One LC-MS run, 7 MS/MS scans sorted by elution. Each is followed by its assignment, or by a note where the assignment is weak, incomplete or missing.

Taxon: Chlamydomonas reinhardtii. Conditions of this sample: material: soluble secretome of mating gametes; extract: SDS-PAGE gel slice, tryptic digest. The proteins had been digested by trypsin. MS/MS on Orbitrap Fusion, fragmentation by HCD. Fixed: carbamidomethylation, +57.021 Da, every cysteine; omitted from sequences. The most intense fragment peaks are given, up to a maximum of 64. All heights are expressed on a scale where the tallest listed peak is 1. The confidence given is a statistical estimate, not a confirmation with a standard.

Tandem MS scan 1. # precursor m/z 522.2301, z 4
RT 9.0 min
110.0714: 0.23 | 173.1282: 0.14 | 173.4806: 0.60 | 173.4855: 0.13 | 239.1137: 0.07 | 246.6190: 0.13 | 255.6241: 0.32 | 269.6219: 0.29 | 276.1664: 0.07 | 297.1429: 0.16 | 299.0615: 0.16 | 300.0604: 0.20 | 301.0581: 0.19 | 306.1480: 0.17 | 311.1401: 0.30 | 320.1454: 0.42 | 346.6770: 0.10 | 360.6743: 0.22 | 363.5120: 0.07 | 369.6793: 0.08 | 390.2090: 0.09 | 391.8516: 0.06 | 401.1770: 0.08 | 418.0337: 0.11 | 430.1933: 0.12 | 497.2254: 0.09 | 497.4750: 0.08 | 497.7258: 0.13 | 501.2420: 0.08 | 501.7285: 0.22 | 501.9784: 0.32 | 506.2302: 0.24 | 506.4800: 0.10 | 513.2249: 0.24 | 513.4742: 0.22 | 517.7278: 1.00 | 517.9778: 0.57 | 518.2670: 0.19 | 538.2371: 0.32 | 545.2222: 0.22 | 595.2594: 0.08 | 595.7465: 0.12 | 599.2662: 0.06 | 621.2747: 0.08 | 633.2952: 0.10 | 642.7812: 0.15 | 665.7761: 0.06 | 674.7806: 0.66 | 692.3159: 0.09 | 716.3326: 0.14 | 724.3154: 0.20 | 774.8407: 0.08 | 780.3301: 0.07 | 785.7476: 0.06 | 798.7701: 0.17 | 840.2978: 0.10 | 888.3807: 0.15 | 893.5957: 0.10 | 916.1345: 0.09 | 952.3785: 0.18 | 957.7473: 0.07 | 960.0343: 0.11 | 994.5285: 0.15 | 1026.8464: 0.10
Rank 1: ERDHTVSATHGDM(ox)DQNTR (99%)
Ions assigned: precursor-18^4+ = 517.7278; y12^2+ = 674.7806; precursor-17^4+ = 517.9778; b5^2+ = 320.1454; b4 = 538.2371; b5-18^2+ = 311.1401; b4^2+ = 269.6219; precursor-64^4+ = 506.2302; y9-64^2+ = 513.2249; immonium H = 110.0714; b6-18^2+ = 360.6743; y9^2+ = 545.2222; y13^2+ = 724.3154; y4 = 518.2670; y8 = 952.3785; y8-64 = 888.3807; y12-64^2+ = 642.7812; y6-64 = 716.3326; y10^2+ = 595.7465; y5 = 633.2952; precursor-64^4+ isotope = 506.4800; y3 = 390.2090; y13-64^2+ = 692.3159; y4-17 = 501.2420; b6^2+ = 369.6793; b3 = 401.1770; y14^2+ = 774.8407; b5-18 = 621.2747; y2 = 276.1664; y6 = 780.3301; int. HT = 239.1137; y12-18^2+ = 665.7761

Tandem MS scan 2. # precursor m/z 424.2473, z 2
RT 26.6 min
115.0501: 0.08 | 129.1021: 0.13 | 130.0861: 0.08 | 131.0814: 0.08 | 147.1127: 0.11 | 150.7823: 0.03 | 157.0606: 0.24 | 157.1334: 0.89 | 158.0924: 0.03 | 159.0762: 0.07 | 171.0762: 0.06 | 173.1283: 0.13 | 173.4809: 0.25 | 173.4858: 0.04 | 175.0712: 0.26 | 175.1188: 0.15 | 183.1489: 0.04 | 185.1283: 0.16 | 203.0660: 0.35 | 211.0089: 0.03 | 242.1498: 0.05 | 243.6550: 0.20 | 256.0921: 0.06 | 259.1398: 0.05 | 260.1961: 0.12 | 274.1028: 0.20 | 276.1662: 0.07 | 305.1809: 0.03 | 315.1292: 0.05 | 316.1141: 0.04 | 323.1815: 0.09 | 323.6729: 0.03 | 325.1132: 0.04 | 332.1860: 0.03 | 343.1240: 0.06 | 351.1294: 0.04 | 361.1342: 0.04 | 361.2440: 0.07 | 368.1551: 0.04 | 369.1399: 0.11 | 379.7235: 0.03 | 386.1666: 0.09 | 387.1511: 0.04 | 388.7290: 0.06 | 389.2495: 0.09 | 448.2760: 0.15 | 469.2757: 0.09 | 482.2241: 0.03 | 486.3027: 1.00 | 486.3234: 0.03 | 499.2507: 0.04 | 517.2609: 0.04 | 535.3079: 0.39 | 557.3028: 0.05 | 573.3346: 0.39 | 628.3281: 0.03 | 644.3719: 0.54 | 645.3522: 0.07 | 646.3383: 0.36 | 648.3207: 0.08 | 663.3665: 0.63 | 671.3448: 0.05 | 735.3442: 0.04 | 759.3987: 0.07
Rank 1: ALQSSTLK (99%)
Ions assigned: a2 = 157.1334; y6 = 663.3665; y5 = 535.3079; y6-17 = 646.3383; b2 = 185.1283; y4 = 448.2760; y1-18 = 129.1021; y2 = 260.1961; y1 = 147.1127; y6-18^2+ = 323.1815; y1-17 = 130.0861; y3 = 361.2440; y6-18 = 645.3522; y7^2+ = 388.7290; y7-18^2+ = 379.7235; y6-17^2+ = 323.6729; y6^2+ = 332.1860
Likely also present: SDASPLTR (2+), giving y1 = 175.1188; b2 = 203.0660; b3 = 274.1028; y2 = 276.1662; b4 = 361.1342; y3 = 389.2495; y4 = 486.3027; y5 = 573.3346; y6 = 644.3719; y7 = 759.3987

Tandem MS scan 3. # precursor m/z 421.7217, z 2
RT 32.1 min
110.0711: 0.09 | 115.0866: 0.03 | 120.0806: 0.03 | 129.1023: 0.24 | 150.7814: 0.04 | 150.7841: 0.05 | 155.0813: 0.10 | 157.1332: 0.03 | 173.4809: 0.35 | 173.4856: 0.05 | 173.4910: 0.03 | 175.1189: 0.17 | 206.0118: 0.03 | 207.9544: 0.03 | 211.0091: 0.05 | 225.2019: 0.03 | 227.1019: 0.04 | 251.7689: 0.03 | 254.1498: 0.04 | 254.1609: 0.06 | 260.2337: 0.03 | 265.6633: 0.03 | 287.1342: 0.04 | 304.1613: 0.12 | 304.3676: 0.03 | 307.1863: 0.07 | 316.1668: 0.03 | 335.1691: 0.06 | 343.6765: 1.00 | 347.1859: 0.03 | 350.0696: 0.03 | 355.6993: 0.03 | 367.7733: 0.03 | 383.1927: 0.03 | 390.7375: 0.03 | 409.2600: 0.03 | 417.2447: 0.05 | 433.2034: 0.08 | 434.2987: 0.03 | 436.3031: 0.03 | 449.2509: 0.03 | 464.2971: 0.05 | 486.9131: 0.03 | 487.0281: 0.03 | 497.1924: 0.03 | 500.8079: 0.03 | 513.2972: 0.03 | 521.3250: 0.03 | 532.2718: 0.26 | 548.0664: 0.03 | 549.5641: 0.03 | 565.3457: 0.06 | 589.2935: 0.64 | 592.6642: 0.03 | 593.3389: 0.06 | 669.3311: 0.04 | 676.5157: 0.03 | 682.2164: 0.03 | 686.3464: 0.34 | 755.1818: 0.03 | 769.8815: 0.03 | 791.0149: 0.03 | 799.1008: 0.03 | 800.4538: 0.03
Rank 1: GVPGVEER (99%)
Ions assigned: y6^2+ = 343.6765; y5 = 589.2935; y6 = 686.3464; y4 = 532.2718; a2 = 129.1023; y1 = 175.1189; y2 = 304.1613; int. PG = 155.0813; y3 = 433.2034; y2-17 = 287.1342; b3 = 254.1498; int. PGVE = 383.1927

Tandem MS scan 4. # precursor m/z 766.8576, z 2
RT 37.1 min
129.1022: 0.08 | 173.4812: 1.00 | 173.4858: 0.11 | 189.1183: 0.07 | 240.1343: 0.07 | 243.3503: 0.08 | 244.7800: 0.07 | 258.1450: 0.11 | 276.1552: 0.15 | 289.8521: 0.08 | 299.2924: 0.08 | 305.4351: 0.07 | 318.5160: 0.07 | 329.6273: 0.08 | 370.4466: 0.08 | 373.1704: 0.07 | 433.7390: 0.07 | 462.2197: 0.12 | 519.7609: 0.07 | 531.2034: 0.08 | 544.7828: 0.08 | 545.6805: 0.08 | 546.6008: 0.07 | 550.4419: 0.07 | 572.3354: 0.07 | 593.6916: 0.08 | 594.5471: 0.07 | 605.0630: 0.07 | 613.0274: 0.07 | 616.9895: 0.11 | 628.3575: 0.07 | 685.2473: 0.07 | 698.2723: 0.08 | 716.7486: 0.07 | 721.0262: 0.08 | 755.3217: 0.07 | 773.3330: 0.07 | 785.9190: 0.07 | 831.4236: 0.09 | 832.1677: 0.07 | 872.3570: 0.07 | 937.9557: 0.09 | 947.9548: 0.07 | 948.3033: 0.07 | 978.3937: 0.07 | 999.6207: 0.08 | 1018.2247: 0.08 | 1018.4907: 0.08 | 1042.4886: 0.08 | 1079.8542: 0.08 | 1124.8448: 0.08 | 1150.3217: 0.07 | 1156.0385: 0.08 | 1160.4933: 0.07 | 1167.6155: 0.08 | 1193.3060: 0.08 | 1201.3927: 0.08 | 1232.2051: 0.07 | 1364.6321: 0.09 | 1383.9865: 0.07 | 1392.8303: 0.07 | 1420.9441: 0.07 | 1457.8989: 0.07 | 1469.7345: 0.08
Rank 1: (ac)-SAEDEKAQAVADEK (90%)
Ions assigned: y2 = 276.1552; y4 = 462.2197; y2-18 = 258.1450; y8 = 831.4236; y1-18 = 129.1022; y10^2+ = 544.7828; b7-18 = 755.3217; b7 = 773.3330; y3-18 = 373.1704

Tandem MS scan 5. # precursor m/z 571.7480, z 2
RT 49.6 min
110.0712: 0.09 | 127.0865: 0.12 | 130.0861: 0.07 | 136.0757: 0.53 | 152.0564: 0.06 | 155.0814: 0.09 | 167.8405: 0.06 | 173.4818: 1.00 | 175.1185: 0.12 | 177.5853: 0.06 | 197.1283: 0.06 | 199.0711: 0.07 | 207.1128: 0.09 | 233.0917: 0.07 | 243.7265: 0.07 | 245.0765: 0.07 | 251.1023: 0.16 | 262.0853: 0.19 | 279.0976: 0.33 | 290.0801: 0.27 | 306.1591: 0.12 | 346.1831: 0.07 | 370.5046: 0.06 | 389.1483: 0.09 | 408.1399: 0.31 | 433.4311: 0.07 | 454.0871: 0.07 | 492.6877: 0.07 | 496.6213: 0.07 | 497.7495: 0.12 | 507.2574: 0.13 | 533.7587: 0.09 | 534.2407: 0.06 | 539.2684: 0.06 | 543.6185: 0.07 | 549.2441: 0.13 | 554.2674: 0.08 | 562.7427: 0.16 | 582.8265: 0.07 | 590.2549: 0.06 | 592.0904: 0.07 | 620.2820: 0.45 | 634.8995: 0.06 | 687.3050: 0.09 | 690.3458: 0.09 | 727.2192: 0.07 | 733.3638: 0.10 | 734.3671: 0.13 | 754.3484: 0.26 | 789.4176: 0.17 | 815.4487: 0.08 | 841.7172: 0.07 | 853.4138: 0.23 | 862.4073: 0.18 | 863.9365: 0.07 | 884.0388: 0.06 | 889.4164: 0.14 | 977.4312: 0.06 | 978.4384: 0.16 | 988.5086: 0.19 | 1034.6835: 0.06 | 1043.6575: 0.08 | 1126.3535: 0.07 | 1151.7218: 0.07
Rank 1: CEVTM(ox)DMIK (45%) / CEVTMDM(ox)IK (40%)
Too few site-determining ions to place the modification firmly.
Ions assigned (top candidate): b2 = 290.0801; y6 = 754.3484; y7 = 853.4138; a2 = 262.0853; y7-64 = 789.4176; precursor-18^2+ = 562.7427; y6-64 = 690.3458; b3 = 389.1483; y1-17 = 130.0861
Likely also present: YDEIANEMR (2+), giving y1 = 175.1185; b2 = 279.0976; y2 = 306.1591; b3 = 408.1399; y4 = 549.2441; y5 = 620.2820; y6 = 733.3638; y7 = 862.4073; y8 = 977.4312

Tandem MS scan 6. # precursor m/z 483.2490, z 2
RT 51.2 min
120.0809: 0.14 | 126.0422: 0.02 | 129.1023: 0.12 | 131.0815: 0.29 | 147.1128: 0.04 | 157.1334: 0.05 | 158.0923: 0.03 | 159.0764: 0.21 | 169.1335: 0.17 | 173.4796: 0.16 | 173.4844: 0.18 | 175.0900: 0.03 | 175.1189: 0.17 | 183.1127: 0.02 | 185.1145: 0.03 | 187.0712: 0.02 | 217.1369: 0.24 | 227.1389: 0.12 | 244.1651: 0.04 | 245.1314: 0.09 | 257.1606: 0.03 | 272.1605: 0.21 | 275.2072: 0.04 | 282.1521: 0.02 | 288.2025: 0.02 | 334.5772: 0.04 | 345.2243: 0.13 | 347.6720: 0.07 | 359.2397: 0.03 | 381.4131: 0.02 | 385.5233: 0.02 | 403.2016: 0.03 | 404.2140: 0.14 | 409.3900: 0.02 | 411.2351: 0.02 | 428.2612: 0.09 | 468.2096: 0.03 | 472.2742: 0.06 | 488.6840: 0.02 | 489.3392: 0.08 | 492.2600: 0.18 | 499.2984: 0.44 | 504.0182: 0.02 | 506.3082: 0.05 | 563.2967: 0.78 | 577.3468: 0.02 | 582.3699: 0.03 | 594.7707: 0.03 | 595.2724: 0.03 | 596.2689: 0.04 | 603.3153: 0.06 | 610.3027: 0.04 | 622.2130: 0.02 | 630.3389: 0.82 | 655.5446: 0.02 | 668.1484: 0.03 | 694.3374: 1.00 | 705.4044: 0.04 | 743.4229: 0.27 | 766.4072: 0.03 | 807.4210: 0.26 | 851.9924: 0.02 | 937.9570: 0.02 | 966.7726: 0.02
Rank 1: SAIMAM(ox)GLR (99%)
Ions assigned: y6 = 694.3374; y6-64 = 630.3389; y5 = 563.2967; y5-64 = 499.2984; a2 = 131.0815; y7-64 = 743.4229; y7 = 807.4210; int. IM-28 = 217.1369; b3 = 272.1605; b2 = 159.0764; y4 = 492.2600; y1 = 175.1189; y7^2+ = 404.2140; y3 = 345.2243; int. IM = 245.1314; y4-64 = 428.2612; y6^2+ = 347.6720; a3 = 244.1651; y1-17 = 158.0923; b4 = 403.2016; y5^2+ = 282.1521; y2 = 288.2025

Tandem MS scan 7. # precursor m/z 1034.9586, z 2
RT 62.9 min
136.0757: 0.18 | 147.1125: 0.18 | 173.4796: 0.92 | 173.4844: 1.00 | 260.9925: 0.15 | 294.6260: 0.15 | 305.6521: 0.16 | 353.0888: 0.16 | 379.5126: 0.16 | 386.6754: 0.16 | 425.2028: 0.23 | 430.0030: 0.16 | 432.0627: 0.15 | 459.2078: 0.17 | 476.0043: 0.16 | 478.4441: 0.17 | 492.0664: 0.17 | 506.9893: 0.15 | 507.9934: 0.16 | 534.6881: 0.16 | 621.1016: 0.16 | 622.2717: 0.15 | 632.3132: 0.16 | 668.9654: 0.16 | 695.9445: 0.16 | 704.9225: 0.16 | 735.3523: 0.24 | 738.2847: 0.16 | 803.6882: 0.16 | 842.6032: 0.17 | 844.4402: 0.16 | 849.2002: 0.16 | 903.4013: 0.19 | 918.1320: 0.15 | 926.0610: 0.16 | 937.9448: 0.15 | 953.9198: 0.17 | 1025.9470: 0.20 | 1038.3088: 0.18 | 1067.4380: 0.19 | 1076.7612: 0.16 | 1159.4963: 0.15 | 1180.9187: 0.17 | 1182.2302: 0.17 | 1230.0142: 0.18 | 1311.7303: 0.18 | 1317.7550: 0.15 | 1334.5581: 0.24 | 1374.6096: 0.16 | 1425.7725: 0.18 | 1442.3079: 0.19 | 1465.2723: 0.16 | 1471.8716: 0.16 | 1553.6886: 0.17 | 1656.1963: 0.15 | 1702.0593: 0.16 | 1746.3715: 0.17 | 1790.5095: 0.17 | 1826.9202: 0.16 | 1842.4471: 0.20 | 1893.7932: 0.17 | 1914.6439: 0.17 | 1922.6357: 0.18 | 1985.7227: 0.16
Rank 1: YTEEVIYKEENMDYDK (90%)
Ions assigned: y10 = 1334.5581; b6 = 735.3523; y3 = 425.2028; precursor-18^2+ = 1025.9470; immonium Y = 136.0757; y1 = 147.1125; b5 = 622.2717